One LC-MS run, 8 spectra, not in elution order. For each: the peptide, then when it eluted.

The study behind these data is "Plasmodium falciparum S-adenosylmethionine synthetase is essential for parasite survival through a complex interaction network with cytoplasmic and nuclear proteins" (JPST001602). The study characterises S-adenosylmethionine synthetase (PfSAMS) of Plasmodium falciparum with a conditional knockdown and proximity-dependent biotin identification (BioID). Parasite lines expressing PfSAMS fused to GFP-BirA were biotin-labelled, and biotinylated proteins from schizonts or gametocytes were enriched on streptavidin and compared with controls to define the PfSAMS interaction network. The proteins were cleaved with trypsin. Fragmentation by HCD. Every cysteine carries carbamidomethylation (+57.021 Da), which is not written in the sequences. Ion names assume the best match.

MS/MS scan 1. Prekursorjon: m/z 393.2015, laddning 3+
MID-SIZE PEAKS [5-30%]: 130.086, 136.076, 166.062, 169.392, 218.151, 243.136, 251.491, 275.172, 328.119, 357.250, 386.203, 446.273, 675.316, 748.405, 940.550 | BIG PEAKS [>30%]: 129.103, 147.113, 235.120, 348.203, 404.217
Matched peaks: 129.10 is y1-H2O, 130.09 is y1-NH3, 147.11 is y1, 218.15 is y2, 235.12 is b2, 243.14 is y5-H2O++, 275.17 is y3, 348.20 is b3, 386.20 is y4-H2O, 404.22 is y4, 675.32 is b6
Sequence: PHIPDDVEGAK (99%)
Retention time: 18.5 min

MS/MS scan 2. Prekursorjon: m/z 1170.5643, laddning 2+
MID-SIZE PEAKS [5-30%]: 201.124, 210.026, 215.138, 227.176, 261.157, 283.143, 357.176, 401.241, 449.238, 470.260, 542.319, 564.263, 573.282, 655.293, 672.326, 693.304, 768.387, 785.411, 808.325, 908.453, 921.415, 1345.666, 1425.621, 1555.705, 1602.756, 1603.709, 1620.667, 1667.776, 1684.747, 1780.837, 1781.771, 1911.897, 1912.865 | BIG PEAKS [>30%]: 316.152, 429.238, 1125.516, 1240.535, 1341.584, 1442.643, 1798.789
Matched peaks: 215.14 is internal LT, 227.18 is internal LI, 261.16 is y2, 316.15 is b3, 357.18 is internal INE, 401.24 is a4, 429.24 is b4, 449.24 is y4, 470.26 is internal IINE, 542.32 is b5, 564.26 is y5, 693.30 is y6, 768.39 is b7-NH3, 785.41 is b7, 808.33 is y7, 921.42 is y8, 1125.52 is y10, 1240.54 is y11, 1341.58 is y12, 1425.62 is y13-NH3, 1442.64 is y13, 1555.71 is y14, 1684.75 is y15, 1781.77 is y16-NH3, 1798.79 is y16, 1911.90 is y17
Sequence: SDLIINELTTN(+0.98)GFIDEDTSNK (99%)
Retention time: 37.9 min

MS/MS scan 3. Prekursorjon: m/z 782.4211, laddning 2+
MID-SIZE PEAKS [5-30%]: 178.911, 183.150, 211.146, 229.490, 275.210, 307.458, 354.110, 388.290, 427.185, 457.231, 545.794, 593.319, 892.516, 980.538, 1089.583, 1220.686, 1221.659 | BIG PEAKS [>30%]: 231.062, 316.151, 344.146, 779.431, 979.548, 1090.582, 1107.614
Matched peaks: 231.06 is b2, 275.21 is y2, 316.15 is a3, 344.15 is b3, 388.29 is y3, 457.23 is b4, 545.79 is y9-NH3++, 779.43 is y6, 892.52 is y7, 979.55 is y8, 1090.58 is y9-NH3, 1107.61 is y9, 1220.69 is y10
Sequence: N(+0.98)DLLQSLFDEIKK (95%)
Retention time: 44.7 min

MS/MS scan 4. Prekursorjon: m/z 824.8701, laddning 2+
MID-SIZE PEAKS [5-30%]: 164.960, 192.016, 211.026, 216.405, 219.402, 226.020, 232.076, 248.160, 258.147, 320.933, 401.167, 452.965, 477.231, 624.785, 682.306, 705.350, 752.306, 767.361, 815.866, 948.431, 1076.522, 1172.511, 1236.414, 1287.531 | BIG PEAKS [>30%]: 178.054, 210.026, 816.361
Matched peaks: 248.16 is y2, 258.15 is a3, 401.17 is b4, 477.23 is y4, 624.79 is y11++, 682.31 is y12++, 705.35 is y6, 767.36 is y14++, 815.87 is parent-H2O++, 816.36 is parent-NH3++, 948.43 is y8, 1076.52 is y9, 1172.51 is b11, 1287.53 is b12
Sequence: N(+0.98)GLDGDKNELDDNTK (99%)
Retention time: 17.9 min

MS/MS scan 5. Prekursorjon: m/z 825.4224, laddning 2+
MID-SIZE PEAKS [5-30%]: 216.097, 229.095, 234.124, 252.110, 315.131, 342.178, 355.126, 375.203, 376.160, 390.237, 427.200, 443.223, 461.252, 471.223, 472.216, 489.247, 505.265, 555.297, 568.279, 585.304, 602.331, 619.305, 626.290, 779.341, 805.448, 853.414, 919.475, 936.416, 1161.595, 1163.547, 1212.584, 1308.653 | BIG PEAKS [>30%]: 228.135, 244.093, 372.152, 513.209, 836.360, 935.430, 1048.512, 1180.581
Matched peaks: 228.14 is b2, 229.10 is internal NN, 342.18 is b3, 375.20 is internal NFL, 376.16 is internal NNF, 390.24 is y4, 461.25 is a4, 472.22 is b4-NH3, 489.25 is b4, 505.27 is y5, 585.30 is b5-NH3, 602.33 is b5, 619.31 is y6, 779.34 is y7, 836.36 is y8, 935.43 is y9, 1048.51 is y10, 1161.60 is y11
Sequence: LNNFLLVGCNN(+0.98)GSVK (98%)
Retention time: 32.8 min

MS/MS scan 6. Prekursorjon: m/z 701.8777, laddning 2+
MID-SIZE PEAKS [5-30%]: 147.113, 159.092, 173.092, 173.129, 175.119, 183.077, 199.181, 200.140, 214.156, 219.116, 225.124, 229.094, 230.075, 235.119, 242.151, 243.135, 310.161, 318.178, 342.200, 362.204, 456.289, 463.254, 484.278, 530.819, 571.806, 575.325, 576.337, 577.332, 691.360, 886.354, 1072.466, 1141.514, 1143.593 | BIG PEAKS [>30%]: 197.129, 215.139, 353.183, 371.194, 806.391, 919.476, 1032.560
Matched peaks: 147.11 is y1, 214.16 is internal IQ-CO, 215.14 is a2, 225.12 is b2-H2O, 242.15 is internal IQ, 243.14 is b2, 353.18 is b3-H2O, 362.20 is y3, 371.19 is b3, 463.25 is y4, 484.28 is b4, 571.81 is y10-H2O++, 576.34 is y5, 691.36 is y6, 806.39 is y7, 919.48 is y8, 1032.56 is y9, 1143.59 is y10-NH3
Sequence: EIQILN(+0.98)DLTSQK (99%)
Retention time: 29.7 min

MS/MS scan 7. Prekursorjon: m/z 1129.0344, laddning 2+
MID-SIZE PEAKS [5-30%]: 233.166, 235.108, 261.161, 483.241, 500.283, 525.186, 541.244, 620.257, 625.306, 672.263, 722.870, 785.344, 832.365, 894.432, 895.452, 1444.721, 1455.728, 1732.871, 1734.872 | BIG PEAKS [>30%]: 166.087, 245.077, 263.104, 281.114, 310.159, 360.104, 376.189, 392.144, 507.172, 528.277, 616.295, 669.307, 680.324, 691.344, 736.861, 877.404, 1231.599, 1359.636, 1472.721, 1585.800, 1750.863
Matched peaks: 166.09 is y1, 233.17 is internal LF-CO, 245.08 is internal DE, 261.16 is internal LF, 263.10 is y2-H2O, 281.11 is y2, 360.10 is internal DED, 376.19 is internal LFD, 392.14 is y3-H2O, 483.24 is internal K(+226.08)Q, 500.28 is a5, 507.17 is y4-H2O, 525.19 is y4, 528.28 is b5, 541.24 is internal GEK(+226.08), 616.30 is b9++, 669.31 is internal GEK(+226.08)Q, 672.26 is y5, 680.32 is b10++, 691.34 is b6, 736.86 is b11++, 785.34 is y6, 877.40 is b8, 1231.60 is b9, 1359.64 is b10, 1444.72 is a11, 1472.72 is b11, 1585.80 is b12, 1732.87 is b13
Sequence: KGENVYGEK(+226.08)QILFDEDF (90%)
Retention time: 39.8 min

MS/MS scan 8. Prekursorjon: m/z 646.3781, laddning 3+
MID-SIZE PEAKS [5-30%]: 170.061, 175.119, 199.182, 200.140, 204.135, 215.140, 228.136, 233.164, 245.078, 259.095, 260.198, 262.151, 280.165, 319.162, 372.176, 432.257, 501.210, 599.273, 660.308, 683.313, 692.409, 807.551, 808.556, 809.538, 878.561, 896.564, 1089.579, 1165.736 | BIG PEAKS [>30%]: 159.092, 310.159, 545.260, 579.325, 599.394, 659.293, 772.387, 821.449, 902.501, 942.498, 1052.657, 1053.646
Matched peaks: 200.14 is internal IN-CO, 204.14 is y2, 228.14 is internal IN, 245.08 is internal EN(+0.98), 319.16 is y3, 545.26 is y5, 599.39 is b5, 659.29 is y6, 772.39 is y7, 809.54 is b7, 878.56 is b8-H2O, 896.56 is b8, 942.50 is y9, 1052.66 is b10, 1165.74 is b11
Sequence: KPLFIPISVGLINPEN(+0.98)GK (98%)
Retention time: 40.1 min